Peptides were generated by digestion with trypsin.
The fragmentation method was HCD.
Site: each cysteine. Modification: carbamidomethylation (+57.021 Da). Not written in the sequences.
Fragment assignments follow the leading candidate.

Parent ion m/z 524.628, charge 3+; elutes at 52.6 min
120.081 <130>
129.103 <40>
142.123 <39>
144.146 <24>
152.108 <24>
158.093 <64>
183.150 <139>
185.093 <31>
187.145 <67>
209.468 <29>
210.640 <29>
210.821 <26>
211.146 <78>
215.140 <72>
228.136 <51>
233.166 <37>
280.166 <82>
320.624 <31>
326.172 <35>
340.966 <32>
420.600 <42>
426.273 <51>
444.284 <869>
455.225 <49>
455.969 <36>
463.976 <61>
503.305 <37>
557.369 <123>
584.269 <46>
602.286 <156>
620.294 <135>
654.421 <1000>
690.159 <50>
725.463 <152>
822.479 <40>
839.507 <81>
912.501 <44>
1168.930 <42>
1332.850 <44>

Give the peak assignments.
120.08 = imm F, 129.10 = y1-18, 183.15 = internal PL-28, 185.09 = internal PS, 187.15 = a2, 211.15 = internal PL, 215.14 = b2, 228.14 = internal LN, 326.17 = b3-18, 426.27 = y4-18, 444.28 = y4, 557.37 = y5, 602.29 = b5-18, 620.29 = b5, 654.42 = y6, 725.46 = y7, 822.48 = y8-17, 839.51 = y8

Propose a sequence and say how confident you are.
LTEEFLNAPLPSIK (confidence 0.99)

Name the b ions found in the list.
b2 and b5.

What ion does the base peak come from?
The peak at m/z 654.421 belongs to y6, i.e. the last 6 residues (PLPSIK), charge 1+.